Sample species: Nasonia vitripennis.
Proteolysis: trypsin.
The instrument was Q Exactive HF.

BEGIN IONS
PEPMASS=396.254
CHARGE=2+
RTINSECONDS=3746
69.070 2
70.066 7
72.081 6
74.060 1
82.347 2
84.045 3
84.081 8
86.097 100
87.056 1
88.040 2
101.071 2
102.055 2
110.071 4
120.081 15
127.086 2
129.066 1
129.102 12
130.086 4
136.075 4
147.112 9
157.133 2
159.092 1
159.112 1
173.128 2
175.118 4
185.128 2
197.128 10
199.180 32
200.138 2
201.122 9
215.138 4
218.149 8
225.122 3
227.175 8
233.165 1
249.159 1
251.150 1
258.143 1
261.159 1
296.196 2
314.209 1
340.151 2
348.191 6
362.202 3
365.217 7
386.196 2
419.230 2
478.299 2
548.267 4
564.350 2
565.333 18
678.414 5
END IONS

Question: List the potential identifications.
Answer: ILSLFAK, probability 98%

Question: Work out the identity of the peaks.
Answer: 84.081 imm. K-NH3, 86.097 imm. L/I, 120.081 imm. F, 129.102 y1-H2O, 130.086 y1-NH3, 147.112 y1, 199.180 a2, 200.138 y2-H2O, 201.122 y2-NH3, 218.149 y2, 227.175 b2, 233.165 int LF-CO, 261.159 int LF, 296.196 b3-H2O, 314.209 b3, 348.191 y3-NH3, 365.217 y3, 419.230 int SLFA, 478.299 y4, 565.333 y5, 678.414 y6

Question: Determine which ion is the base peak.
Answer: Assignment for m/z 86.097: imm. L/I, i.e. the immonium ion of leucine or isoleucine.

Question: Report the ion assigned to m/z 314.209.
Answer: That peak, m/z 314.209, is b3: the first 3 residues (ILS), charge 1+.

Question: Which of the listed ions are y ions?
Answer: y1, y2, y3, y4, y5 and y6.